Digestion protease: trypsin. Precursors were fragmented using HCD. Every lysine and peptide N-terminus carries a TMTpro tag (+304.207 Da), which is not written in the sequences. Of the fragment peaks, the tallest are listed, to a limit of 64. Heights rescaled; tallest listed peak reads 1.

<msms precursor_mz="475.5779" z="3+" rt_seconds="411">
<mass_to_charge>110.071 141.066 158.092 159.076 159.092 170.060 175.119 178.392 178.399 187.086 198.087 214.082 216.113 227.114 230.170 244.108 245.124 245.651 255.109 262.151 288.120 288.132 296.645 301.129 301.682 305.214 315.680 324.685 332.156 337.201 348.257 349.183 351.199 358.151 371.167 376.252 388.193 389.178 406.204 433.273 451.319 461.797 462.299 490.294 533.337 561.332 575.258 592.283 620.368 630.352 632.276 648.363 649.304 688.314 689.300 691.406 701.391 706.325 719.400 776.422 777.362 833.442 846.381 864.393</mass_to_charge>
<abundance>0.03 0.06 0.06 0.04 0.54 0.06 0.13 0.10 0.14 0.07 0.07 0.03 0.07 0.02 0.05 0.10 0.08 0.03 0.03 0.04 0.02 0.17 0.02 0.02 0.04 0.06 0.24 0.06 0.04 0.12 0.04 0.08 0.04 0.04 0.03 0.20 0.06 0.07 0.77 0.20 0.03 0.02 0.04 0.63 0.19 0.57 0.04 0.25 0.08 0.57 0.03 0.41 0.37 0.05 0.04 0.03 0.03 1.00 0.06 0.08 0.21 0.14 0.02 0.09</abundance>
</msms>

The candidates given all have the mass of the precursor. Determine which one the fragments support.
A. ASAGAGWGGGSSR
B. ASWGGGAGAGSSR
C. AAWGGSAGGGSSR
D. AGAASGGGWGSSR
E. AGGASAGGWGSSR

E. Ion types: b and y; matched: 7 for A, 5 for B, 5 for C, 13 for D and 18 for E.

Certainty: 0.99
Annotation: 141.066 -> int. AS-H2O, 158.092 -> y1-NH3, 159.076 -> int. AS, 159.092 -> W immonium, 175.119 -> y1, 216.113 -> int. GW-CO, 244.108 -> int. GW, 245.124 -> y2-NH3, 262.151 -> y2, 288.132 -> y5-NH3++, 296.645 -> y5++, 301.129 -> int. GGW, 305.214 -> cleaved tag, 332.156 -> y3-NH3, 348.257 -> a1, 349.183 -> y3, 358.151 -> int. GGWG, 376.252 -> b1, 388.193 -> y4-H2O, 389.178 -> y4-NH3, 406.204 -> y4, 433.273 -> b2, 462.299 -> a3, 490.294 -> b3, 533.337 -> a4, 561.332 -> b4, 575.258 -> y5-NH3, 592.283 -> y5, 620.368 -> a5, 630.352 -> b5-H2O, 632.276 -> y6-NH3, 648.363 -> b5, 649.304 -> y6, 688.314 -> y7-H2O, 689.300 -> y7-NH3, 691.406 -> a6, 701.391 -> b6-H2O, 706.325 -> y7, 719.400 -> b6, 776.422 -> b7, 777.362 -> y8, 833.442 -> b8, 846.381 -> y9-H2O, 864.393 -> y9